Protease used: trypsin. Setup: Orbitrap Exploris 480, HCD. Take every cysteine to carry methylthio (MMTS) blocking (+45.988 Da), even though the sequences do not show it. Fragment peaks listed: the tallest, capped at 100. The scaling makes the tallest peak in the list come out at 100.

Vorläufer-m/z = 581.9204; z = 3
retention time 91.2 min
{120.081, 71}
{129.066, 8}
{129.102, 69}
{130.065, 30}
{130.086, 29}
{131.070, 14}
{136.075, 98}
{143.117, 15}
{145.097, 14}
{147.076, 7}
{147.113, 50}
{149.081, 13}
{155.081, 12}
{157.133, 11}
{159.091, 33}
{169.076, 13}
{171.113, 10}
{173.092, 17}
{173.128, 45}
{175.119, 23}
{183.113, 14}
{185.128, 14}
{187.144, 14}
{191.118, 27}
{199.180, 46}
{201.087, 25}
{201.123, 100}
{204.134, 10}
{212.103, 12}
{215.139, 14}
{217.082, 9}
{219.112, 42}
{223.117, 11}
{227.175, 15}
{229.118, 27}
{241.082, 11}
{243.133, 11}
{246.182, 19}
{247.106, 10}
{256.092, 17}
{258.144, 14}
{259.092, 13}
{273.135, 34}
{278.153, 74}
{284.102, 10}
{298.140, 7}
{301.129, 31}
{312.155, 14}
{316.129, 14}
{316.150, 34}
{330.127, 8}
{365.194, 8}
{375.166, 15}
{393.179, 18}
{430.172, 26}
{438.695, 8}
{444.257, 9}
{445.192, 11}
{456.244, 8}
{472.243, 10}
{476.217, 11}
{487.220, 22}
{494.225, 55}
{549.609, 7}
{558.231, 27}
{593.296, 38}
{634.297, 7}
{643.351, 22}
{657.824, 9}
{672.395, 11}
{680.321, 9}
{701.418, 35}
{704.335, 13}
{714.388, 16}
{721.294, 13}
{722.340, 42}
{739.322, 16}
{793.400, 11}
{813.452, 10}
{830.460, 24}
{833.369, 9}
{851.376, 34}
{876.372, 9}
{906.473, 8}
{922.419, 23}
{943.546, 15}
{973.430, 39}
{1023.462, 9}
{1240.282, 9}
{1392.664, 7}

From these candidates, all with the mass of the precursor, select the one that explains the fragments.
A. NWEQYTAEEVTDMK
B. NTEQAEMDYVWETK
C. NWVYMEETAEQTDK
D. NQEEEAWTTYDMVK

A, that is, NWEQYTAEEVTDMK.

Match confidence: confident
Interpreted peaks:
* 129.102 = y1-H2O
* 130.086 = y1-NH3
* 136.075 = Y immonium
* 147.113 = y1
* 159.091 = W immonium
* 273.135 = a2
* 278.153 = y2
* 284.102 = b2-NH3
* 298.140 = int VTD-H2O
* 301.129 = b2
* 316.150 = int VTD
* 330.127 = int AEE
* 375.166 = y3-H2O
* 393.179 = y3
* 430.172 = b3
* 445.192 = int EVTD
* 476.217 = y4-H2O
* 494.225 = y4
* 558.231 = b4
* 593.296 = y5
* 721.294 = b5
* 722.340 = y6
* 833.369 = y7-H2O
* 851.376 = y7
* 922.419 = y8
* 1023.462 = y9